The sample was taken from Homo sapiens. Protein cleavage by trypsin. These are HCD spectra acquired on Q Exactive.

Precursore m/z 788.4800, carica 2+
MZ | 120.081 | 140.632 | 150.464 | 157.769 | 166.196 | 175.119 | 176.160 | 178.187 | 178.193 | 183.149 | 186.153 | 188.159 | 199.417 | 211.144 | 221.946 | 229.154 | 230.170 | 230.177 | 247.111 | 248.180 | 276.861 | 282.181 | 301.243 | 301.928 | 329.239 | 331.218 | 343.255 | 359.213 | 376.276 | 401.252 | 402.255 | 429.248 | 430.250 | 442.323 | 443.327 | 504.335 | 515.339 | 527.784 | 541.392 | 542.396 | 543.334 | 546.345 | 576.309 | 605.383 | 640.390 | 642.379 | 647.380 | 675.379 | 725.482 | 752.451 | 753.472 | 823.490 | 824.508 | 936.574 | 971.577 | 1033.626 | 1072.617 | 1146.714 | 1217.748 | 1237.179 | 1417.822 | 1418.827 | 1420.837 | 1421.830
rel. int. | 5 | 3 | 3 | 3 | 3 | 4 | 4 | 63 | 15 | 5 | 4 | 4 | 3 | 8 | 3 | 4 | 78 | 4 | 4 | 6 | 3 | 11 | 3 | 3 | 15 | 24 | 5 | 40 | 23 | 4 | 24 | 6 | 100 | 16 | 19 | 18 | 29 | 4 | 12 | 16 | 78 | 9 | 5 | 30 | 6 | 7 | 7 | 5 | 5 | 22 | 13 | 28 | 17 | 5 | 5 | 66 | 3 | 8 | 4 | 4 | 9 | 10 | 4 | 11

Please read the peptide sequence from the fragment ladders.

Taking the precursor at m/z 788.4800 with its charge of 2+, we get a neutral mass of 1574.945 Da.

We read the y series from the C-terminus, starting from water plus a proton (19.018):
y1 376.276: +357.258 = K(+229.16)
y2 504.335: +128.059 = Q
y3 605.383: +101.048 = T
y4 752.451: +147.068 = F
y5 823.490: +71.039 = A
y6 936.574: +113.084 = L/I
y7 1033.626: +97.052 = P
y8 1146.714: +113.088 = L/I
y9 1217.748: +71.034 = A
Whole peptide (MH+) minus the last y ion: 358.20 = E with the terminal +229.16

b ions, from the N-terminus, starting at a proton (1.007):
b1 359.213: +358.206 = E with the terminal +229.16
b2 430.250: +71.037 = A
b3 543.334: +113.084 = L/I
b4 640.390: +97.056 = P
b5 753.472: +113.082 = L/I
b6 824.508: +71.036 = A
b7 971.577: +147.069 = F
b8 1072.617: +101.040 = T
Whole peptide (MH+, less water) minus the last b ion: 485.33 = a gap that could be K(+229.16) + Q

The matched peptide is (tmt)-EALPLAFTQK(tmt), calculated mass 1574.944 Da. The ladders do not distinguish L from I.

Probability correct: 0.99
Peak annotations:
430.250  b2
543.334  b3
230.170  intact tag
1033.626  y7
359.213  b1
605.383  y3
515.339  a3
823.490  y5
331.218  a1
402.255  a2
376.276  y1
752.451  y4
504.335  y2
824.508  b6
753.472  b5
282.181  internal ALP
211.144  internal LP
1146.714  y8
429.248  internal PLAF
640.390  b4
183.149  internal LP-CO
971.577  b7
936.574  y6
725.482  a5
120.081  immonium F
1217.748  y9
1072.617  b8